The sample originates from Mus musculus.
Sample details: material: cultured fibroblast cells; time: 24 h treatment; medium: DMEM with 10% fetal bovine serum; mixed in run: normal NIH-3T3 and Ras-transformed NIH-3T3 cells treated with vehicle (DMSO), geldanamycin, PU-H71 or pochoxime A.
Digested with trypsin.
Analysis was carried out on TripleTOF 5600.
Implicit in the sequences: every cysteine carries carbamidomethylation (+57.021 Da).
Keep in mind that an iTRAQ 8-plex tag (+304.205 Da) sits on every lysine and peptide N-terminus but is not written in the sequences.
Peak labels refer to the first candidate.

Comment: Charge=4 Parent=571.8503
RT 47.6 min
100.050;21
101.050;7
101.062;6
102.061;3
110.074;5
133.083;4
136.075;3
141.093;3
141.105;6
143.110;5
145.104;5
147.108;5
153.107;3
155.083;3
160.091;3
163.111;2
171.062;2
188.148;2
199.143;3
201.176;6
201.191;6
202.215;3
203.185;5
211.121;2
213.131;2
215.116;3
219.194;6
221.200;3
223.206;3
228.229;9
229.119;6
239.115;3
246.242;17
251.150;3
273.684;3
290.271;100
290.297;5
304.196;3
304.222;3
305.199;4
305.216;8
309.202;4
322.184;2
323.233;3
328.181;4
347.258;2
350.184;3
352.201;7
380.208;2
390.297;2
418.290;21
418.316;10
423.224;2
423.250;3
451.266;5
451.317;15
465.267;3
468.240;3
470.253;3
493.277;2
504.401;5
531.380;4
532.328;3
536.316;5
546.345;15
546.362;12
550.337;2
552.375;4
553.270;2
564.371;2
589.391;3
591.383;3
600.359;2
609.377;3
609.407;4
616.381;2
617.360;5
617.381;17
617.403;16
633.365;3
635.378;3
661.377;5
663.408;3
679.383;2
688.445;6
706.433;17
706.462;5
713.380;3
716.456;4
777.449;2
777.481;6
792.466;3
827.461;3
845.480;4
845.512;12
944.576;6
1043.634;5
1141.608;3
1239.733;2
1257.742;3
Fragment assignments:
418.29 b1
706.43 y4
617.38 b3
451.32 y1
845.51 b5
546.36 b2
944.58 b6
777.48 y5
110.07 H immonium
451.27 internal-VITH
1043.63 b7
716.46 b4
305.20 y3(2+)
552.38 y2
609.38 y3
589.39 a3
591.38 y3-H2O
322.18 internal-HLA
600.36 b3-NH3
390.30 a1
Top candidate: LQAVEVVITHLAPGTK
Conf.: firm, 99%
Also possible: -
Modified residues: only the fixed ones
Formula: C90[13C]14H178N26[15N]2O28
Calculated mass: 2283.3776 Da
Error: -2.4 ppm
Share of listed intensity explained: 25%
Cleavages seen: 12 of 15
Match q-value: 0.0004
From protein: Calcium-regulated heat stable protein 1 (Carhsp1, Q9CR86)
Location: 122-137
Neutral mass: 2283.372 Da